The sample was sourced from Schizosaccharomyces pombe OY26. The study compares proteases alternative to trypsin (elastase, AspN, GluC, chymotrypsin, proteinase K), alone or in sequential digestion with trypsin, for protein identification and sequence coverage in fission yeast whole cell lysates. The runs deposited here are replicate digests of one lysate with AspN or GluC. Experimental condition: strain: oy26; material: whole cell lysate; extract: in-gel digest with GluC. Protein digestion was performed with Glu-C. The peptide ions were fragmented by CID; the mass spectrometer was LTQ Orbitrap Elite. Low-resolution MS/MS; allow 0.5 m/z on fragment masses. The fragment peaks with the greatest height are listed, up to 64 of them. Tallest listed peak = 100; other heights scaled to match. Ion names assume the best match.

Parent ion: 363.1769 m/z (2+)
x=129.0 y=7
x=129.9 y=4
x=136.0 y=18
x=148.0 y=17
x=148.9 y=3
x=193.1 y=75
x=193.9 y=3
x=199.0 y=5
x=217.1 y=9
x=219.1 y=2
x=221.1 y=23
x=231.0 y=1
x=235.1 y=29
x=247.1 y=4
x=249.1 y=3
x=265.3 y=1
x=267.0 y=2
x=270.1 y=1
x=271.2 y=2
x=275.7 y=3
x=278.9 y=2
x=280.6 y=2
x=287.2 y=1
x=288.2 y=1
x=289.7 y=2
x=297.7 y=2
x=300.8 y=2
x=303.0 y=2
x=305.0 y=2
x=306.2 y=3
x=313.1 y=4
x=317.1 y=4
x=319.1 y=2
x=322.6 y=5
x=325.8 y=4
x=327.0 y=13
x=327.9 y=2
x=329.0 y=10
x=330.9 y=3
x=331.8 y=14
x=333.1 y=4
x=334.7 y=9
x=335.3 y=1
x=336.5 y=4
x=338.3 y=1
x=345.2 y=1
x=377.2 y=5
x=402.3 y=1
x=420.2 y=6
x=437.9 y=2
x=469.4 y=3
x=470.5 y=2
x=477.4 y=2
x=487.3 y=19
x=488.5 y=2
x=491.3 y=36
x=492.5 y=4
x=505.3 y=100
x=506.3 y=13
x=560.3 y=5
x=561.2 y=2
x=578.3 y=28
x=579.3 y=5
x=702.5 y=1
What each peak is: 136.0 immonium Y, 148.0 y1, 193.1 a2, 217.1 y2-18, 221.1 b2, 235.1 y2, 306.2 y3, 334.7 y6(2+), 377.2 y4, 420.2 b4, 487.3 y5-18, 491.3 b5, 492.5 b5+i, 505.3 y5, 506.3 y5+i, 560.3 b6-18, 578.3 b6, 579.3 b6+i
Sequence: GYKAASE - 0.99
Calculated mass: 724.3392 Da
Backbone bonds with an ion: 6 of 6
Protein: Checkpoint signal transducer rad24 (rad24, P42656)
Location: 153-159
Taxon: Schizosaccharomyces pombe